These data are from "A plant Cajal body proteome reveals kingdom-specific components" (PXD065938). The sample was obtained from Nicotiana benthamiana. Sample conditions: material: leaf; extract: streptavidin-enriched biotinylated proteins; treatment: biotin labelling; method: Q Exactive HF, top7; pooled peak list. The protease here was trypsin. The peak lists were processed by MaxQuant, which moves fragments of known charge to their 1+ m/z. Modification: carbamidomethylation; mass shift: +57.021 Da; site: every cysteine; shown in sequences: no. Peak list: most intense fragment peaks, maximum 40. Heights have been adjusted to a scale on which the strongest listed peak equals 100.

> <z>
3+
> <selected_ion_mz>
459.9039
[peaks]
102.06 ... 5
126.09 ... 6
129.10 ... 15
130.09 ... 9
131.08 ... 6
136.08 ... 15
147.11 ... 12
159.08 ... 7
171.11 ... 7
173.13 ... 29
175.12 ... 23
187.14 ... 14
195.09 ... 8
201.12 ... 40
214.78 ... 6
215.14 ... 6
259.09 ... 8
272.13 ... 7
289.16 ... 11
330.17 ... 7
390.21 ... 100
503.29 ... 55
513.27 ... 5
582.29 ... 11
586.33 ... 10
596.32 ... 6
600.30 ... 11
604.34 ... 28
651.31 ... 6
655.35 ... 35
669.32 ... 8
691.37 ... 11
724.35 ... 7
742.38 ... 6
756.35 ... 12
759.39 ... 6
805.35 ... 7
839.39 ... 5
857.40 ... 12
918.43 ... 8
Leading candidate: (ac)-KLDGGSSSTLTNR
Conf.: 75%
Could also be: something unlisted 25%
Observed mass: 1376.690 Da
Identified fragments: 171.11 = b1, 175.12 = y1, 187.14 = int. TL-CO, 215.14 = int. TL, 272.13 = y2-NH3, 289.16 = y2, 390.21 = y3, 503.29 = y4, 513.27 = b5, 582.29 = b6-H2O, 586.33 = y5-H2O, 600.30 = b6, 604.34 = y5, 669.32 = b7-H2O, 691.37 = y6, 756.35 = b8-H2O, 857.40 = b9-H2O